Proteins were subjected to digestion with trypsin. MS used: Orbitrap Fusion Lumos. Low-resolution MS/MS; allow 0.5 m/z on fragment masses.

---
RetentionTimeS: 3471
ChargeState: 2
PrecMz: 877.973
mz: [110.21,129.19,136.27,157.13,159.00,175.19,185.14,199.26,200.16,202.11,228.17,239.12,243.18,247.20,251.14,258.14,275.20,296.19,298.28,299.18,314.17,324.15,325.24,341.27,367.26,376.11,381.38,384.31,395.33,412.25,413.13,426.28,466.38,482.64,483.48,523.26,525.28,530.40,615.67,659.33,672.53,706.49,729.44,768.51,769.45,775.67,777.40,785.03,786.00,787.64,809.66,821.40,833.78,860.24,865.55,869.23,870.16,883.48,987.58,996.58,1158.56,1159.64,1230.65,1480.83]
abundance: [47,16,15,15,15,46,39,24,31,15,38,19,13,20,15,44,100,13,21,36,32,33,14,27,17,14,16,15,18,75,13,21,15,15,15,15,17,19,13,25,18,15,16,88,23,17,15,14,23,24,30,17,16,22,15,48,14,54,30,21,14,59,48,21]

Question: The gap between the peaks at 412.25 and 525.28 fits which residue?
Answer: The spacing comes out at 113.03. That corresponds to leucine or isoleucine (L/I), residue mass 113.08.

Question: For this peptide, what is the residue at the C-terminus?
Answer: Arginine, symbol R.

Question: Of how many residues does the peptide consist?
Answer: Residues: 16.

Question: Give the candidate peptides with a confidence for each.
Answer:
1. IALNIAGDAEKEQLNR, 90%
2. IALNIAGDAEKEQINR, 10%

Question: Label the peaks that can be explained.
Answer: 157.13 is y1-H2O or a2 | 175.19 is y1 | 185.14 is b2 | 298.28 is b3 | 384.31 is a4 or y3-H2O | 395.33 is b4-NH3 | 412.25 is b4 | 413.13 is b4 isotope | 525.28 is b5 | 530.40 is y4 | 659.33 is y5 | 672.53 is y12++ | 729.44 is y13++ | 768.51 is b8 | 786.00 is y14++ | 787.64 is y6 | 821.40 is y15++ or b9-H2O | 869.23 is p-H2O++ | 987.58 is y8 | 1159.64 is y10 | 1230.65 is y11

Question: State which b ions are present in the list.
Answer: b2, b3, b4, b5 and b8.